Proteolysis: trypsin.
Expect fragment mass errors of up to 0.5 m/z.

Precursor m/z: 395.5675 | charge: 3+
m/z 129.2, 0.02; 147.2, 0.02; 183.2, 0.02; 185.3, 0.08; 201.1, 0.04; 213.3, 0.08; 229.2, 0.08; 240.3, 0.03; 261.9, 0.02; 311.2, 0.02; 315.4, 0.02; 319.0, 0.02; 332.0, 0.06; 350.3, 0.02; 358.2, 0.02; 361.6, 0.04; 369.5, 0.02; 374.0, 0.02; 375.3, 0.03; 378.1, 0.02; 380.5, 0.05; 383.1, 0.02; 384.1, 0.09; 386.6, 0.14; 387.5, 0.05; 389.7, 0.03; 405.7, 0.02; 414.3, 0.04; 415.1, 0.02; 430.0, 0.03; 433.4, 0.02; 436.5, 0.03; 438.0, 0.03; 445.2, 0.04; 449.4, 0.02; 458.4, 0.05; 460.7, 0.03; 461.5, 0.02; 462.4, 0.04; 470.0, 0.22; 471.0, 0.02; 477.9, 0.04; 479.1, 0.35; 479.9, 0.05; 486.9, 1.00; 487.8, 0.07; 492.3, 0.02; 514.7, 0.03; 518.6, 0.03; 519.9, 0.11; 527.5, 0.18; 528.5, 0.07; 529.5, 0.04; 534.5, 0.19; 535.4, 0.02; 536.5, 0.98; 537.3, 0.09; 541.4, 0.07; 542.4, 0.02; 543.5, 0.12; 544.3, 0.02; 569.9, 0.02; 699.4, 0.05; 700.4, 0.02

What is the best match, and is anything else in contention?
IDEKPVKIDK
Reliability: firm, 99%
Next best: none

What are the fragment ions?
[(536.5, "y9²⁺"), (479.1, "y8²⁺"), (470.0, "y8-H2O²⁺"), (527.5, "y9-H2O²⁺"), (519.9, "b9²⁺"), (229.2, "b2"), (699.4, "y6"), (462.4, "b8²⁺"), (414.3, "y7²⁺"), (375.3, "y3"), (350.3, "y6²⁺"), (700.4, "y6+i")]